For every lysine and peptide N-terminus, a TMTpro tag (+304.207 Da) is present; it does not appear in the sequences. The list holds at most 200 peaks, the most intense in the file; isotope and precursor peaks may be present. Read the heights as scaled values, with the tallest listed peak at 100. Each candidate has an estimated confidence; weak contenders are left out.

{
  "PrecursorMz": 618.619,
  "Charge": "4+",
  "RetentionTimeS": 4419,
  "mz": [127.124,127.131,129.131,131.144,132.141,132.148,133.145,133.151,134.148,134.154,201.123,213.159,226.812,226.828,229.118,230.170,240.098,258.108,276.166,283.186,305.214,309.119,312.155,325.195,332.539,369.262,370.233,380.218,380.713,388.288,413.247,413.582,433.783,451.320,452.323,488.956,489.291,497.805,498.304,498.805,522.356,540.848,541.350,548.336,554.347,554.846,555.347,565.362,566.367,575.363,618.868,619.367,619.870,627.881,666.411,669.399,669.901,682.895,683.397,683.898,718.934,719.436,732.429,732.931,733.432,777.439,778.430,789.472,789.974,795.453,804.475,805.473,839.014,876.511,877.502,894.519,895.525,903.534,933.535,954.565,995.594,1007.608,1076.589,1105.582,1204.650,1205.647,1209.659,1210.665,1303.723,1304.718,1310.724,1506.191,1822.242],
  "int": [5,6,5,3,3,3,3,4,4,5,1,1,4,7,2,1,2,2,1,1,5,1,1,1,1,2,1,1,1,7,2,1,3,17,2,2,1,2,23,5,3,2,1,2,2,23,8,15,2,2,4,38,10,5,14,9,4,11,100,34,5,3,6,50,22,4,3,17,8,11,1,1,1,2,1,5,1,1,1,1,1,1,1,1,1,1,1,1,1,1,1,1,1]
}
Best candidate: KEEIEQVLVETNK [near certain]
Formula: C91[13C]21H190N20[15N]6O34; Share of listed intensity explained: 74%; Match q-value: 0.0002; From protein: Uncharacterized protein (Bd2795, Q6MJI2); Location: 205-217; Taxon: Bdellovibrio bacteriovorus; Observed mass: 2470.447 Da
Identified fragments: reporter (127.124), reporter (127.131), reporter (129.131), reporter (131.144), reporter (132.141), reporter (132.148), reporter (133.145), reporter (133.151), reporter (134.148), reporter (134.154), int. VE-CO (201.123), int. VL (213.159), int. VE (229.118), int. EQ-H2O (240.098), int. EQ (258.108), y2++ (283.186), whole tag (305.214), y3-NH3++ (325.195), b1++ (369.262), b2++ (433.783), y1 (451.320), y1 isotope (452.323), b3++ (498.304), b3++ isotope (498.805), y2-NH3 (548.336), b4++ (554.846), b4++ isotope (555.347), y2 (565.362), y2 isotope (566.367), y3 (666.411), b6++ (683.397), b6++ isotope (683.898), b7++ (732.931), b7++ isotope (733.432), y4-H2O (777.439), y4-NH3 (778.430), b8++ (789.472), b8++ isotope (789.974), y4 (795.453), b9++ (839.014), y5-H2O (876.511), y5-NH3 (877.502), y5 (894.519), y5 isotope (895.525), b10++ (903.534), b3 (995.594), y6 (1007.608)

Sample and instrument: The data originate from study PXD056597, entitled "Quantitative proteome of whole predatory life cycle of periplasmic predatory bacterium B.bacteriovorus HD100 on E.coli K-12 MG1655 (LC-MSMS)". The sample derives from Bdellovibrio bacteriovorus HD100. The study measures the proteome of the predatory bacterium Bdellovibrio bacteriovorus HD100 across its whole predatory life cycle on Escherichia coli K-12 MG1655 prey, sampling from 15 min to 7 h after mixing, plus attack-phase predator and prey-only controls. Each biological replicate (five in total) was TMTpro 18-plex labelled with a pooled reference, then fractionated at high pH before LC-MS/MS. Conditions of this sample: strain: HD100 and K-12 MG1655; material: cell pellet; genotype: wild type; medium: Ca/HEPES buffer. The digest was prepared with trypsin. Source instrument: Orbitrap Fusion Lumos.